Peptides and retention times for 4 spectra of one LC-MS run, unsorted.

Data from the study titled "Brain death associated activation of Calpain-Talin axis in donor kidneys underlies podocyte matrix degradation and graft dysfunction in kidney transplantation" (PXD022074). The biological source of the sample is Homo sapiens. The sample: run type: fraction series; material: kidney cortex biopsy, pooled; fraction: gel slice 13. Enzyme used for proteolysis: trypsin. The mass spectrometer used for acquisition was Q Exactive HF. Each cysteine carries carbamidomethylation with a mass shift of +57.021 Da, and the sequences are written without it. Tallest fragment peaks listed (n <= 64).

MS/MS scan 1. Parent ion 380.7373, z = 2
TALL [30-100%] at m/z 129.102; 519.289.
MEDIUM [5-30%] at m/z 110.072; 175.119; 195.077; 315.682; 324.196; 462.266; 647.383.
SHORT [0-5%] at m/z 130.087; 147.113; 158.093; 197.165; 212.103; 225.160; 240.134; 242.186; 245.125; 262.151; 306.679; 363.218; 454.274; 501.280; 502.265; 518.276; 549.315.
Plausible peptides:
#1 LKGSLSR	99%
Assigned peaks: y1 175.119, y2 262.151, y4 462.266, y5 519.289, y6 647.383, y6++ 324.196, b2 242.186, y1-NH3 158.093, y2-NH3 245.125, y5-H2O 501.280, y5-NH3 502.265, y6-NH3++ 315.682, b2-NH3 225.160
Retention time: 21.3 min

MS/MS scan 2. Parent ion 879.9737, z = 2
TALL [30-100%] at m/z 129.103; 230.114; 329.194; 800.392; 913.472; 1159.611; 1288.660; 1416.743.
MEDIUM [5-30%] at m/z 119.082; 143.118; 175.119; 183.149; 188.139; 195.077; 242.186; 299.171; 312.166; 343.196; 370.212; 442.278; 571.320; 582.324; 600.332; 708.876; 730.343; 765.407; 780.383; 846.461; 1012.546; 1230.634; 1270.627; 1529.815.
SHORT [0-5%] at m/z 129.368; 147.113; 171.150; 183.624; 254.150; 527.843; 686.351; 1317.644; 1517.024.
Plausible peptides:
#1 TQLKEFVLNDELPGR	99%
Assigned peaks: y1 175.119, y3 329.194, y4 442.278, y5 571.320, y6 686.351, y7 800.392, y8 913.472, y9 1012.546, y10 1159.611, y11 1288.660, y12 1416.743, y12++ 708.876, y13 1529.815, y13++ 765.407, b2 230.114, b3 343.196, b5 600.332, b7 846.461, b11 1317.644, y3-NH3 312.166, y11-H2O 1270.627, b5-H2O 582.324, internal LK 242.186
Retention time: 49.6 min

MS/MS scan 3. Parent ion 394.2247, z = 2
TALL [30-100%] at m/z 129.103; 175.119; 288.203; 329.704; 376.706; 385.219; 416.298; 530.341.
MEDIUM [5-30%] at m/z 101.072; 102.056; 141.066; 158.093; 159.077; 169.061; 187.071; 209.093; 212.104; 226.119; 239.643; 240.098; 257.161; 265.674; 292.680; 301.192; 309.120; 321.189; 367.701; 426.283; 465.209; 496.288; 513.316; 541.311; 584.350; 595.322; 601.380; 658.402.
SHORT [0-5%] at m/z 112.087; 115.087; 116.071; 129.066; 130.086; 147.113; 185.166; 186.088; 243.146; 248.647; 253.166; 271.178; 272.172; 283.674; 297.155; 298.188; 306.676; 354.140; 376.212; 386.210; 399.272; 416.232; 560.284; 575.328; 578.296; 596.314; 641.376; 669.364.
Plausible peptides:
#1 EGANKLR	99%
Assigned peaks: y1 175.119, y2 288.203, y3 416.298, y4 530.341, y4++ 265.674, y5 601.380, y5++ 301.192, y6 658.402, y6++ 329.704, b2 187.071, y1-NH3 158.093, y2-NH3 271.178, y3-NH3 399.272, y4-NH3 513.316, y4-NH3++ 257.161, y5-NH3 584.350, y5-NH3++ 292.680, y6-NH3 641.376, y6-NH3++ 321.189, b2-H2O 169.061, b3-H2O 240.098, b4-H2O 354.140, b6-H2O 595.322, a1 102.056, a2 159.077, precursor-H2O++ 385.219, internal GA-CO 101.072, internal GA 129.066, internal AN 186.088, internal NK 243.146, immonium R-NH3 112.087
Retention time: 19.1 min

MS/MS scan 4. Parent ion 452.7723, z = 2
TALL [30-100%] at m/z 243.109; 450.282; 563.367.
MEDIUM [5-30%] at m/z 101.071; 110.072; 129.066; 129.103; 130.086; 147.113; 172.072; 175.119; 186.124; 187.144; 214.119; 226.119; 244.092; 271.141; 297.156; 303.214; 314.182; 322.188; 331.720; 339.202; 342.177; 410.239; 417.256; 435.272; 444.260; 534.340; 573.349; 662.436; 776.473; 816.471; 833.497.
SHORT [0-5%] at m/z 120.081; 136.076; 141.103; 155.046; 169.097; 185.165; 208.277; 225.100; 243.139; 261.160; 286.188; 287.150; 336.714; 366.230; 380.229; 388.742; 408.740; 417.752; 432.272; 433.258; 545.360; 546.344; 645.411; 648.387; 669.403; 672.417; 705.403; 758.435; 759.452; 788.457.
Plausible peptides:
#1 AGNVIFRK	99%
Assigned peaks: y1 147.113, y2 303.214, y3 450.282, y4 563.367, y5 662.436, y5++ 331.720, y6 776.473, y6++ 388.742, y7 833.497, y7++ 417.256, b2 129.066, b3 243.109, b4 342.177, b7 758.435, y1-H2O 129.103, y1-NH3 130.086, y2-NH3 286.188, y3-H2O 432.272, y3-NH3 433.258, y4-H2O 545.360, y4-NH3 546.344, y5-NH3 645.411, y6-NH3 759.452, y6-NH3++ 380.229, y7-NH3 816.471, y7-NH3++ 408.740, b3-H2O 225.100, a2 101.071, a4 314.182, precursor-NH3++ 444.260, internal GN 172.072, internal NV-CO 186.124, internal NV 214.119, internal IF 261.160, internal GNV 271.141, immonium F 120.081
Retention time: 26.3 min